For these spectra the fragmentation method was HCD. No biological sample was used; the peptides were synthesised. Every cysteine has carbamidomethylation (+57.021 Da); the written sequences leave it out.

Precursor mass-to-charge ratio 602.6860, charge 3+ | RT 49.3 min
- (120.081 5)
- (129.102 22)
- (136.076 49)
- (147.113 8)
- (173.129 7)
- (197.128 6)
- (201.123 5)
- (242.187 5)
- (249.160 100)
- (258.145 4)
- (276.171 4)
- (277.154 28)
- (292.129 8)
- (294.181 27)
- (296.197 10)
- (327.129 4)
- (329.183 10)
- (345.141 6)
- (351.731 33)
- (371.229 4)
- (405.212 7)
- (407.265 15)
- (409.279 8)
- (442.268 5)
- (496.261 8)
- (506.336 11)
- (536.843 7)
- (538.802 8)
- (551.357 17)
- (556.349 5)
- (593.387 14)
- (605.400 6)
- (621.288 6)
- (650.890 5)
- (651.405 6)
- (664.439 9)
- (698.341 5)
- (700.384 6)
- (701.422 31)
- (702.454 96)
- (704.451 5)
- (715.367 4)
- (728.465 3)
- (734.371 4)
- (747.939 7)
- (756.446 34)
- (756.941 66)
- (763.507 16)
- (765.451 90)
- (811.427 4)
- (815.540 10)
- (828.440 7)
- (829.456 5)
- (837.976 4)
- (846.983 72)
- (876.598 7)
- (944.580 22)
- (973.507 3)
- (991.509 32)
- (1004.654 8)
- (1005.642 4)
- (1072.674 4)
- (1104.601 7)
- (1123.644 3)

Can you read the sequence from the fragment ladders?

The 3+ precursor at m/z 602.6860 corresponds to a neutral mass of 1805.036 Da.

Reading from the C-terminal end, the y series starts at water plus a proton (19.018):
y1 147.113: +128.095 = K
y2 294.181: +147.068 = F
y3 407.265: +113.084 = L/I
y4 506.336: +99.071 = V
y5 605.400: +99.064 = V
y6 702.454: +97.054 = P
y7 815.540: +113.086 = L/I
y8 944.580: +129.040 = E
y9 1072.674: +128.094 = K
From the final y ion to the full peptide (MH+): 733.37 = an unassigned stretch

Beginning at a proton (1.007), read the b ions from the N-terminus:
b2 277.154: +276.147 = a gap consistent with L/I + Y
b3 405.212: +128.058 = Q
b5 621.288: +216.076 = a gap consistent with D + T, or E + S
b6 734.371: +113.083 = L/I
b8 991.509: +257.138 = a gap consistent with E + K, or R + T
b9 1104.601: +113.092 = L/I

So far the sequence reads [276.147 Da]Q[216.076 Da]LKELPVVLFK, with masses in place of the unread parts. Each L may be isoleucine.

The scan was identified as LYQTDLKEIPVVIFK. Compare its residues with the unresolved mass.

276.147 Da is LY, whose residues add up to 276.147.
216.076 Da is TD, whose residues add up to 216.075.
Peptide mass: 1805.034 Da (calculated).

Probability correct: 0.99
Peak assignments: 120.081 immonium F, 129.102 y1-H2O, 136.076 immonium Y, 147.113 y1, 197.128 internal PV, 242.187 internal LK, 249.160 a2, 258.145 internal KE, 276.171 y2-H2O, 277.154 b2, 292.129 internal YQ, 294.181 y2, 296.197 internal PVV, 327.129 internal QTD-H2O, 345.141 internal QTD, 351.731 y6++, 371.229 internal LKE, 405.212 b3, 407.265 y3, 409.279 internal IPVV, 496.261 b8++, 506.336 y4, 536.843 y9++, 556.349 internal PVVIF, 593.387 y10++, 605.400 y5, 621.288 b5, 650.890 y11++, 701.422 y12++, 702.454 y6, 734.371 b6, 747.939 b13-H2O++, 756.446 y13-H2O++, 756.941 b13++, 765.451 y13++, 815.540 y7, 837.976 y14-H2O++, 846.983 y14++, 944.580 y8, 973.507 b8-H2O, 991.509 b8, 1072.674 y9, 1104.601 b9